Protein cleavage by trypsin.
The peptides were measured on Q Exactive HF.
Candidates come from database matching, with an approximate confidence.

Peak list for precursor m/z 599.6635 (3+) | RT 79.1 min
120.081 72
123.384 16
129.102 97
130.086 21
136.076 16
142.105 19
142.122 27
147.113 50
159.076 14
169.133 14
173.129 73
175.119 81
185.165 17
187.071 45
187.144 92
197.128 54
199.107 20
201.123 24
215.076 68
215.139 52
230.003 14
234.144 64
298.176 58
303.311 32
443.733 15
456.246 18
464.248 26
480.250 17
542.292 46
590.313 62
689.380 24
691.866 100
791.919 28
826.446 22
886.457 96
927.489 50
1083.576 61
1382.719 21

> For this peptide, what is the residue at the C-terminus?
Residue: lysine (K).

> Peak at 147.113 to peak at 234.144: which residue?
Peak-to-peak difference 87.031; matches serine (S), residue mass 87.032.

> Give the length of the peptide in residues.
Number of residues: 18.

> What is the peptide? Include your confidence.
- LTTVGEIGVTHVGGLESK | 99%

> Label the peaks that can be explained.
- y14^2, 691.866
- y1-18, 129.102
- a2, 187.144
- internal-TV-28, 173.129
- y2, 234.144
- y6, 590.313
- y11, 1083.576
- b3-18, 298.176
- b2-18, 197.128
- b2, 215.139
- y9, 927.489
- y1, 147.113
- y11^2, 542.292
- internal-GE, 187.071
- y16^2, 791.919
- y9^2, 464.248
- internal-TV, 201.123
- y7, 689.380
- y8, 826.446
- y14, 1382.719
- y1-17, 130.086
- internal-GE-28, 159.076

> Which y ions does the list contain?
y1, y2, y6, y7, y8, y9, y11, y14 and y16.